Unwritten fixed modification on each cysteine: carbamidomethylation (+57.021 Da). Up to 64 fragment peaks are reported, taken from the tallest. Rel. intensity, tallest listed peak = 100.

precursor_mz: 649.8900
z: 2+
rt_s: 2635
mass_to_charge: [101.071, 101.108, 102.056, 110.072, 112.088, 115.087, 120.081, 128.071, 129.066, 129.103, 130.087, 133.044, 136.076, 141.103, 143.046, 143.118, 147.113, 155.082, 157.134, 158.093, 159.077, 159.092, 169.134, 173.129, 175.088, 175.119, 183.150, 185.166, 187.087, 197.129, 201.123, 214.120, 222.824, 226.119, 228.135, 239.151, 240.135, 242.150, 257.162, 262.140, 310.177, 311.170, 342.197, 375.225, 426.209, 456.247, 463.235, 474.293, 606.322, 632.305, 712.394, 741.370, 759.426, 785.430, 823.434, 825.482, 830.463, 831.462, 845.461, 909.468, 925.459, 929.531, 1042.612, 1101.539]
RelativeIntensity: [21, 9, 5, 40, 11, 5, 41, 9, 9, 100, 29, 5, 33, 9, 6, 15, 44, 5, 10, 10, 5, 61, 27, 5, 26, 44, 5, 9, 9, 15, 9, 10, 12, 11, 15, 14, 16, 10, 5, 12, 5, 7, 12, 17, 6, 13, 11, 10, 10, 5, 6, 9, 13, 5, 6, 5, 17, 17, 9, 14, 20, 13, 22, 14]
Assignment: KQLVAGDIVLDK - almost certain, 99%
Modifications: none
Share of listed intensity explained: 38%
Organism: Homo sapiens
Neutral mass: 1297.765 Da
Interpreted peaks:
  147.113 y1
  262.140 y2
  375.225 y3
  474.293 y4
  759.426 y7
  830.463 y8
  929.531 y9
  1042.612 y10
  257.162 b2
  712.394 b7
  825.482 b8
  129.103 y1-H2O
  130.087 y1-NH3
  239.151 b2-H2O
  240.135 b2-NH3
  101.108 a1
  228.135 int VAG
  101.071 immonium Q
  831.462 y8 isotope

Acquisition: The sample was obtained from Homo sapiens. The sample: material: liver tissue; method: LC-MS/MS, Q Exactive HF. The proteins were cleaved with trypsin. The peptide ions were fragmented by HCD.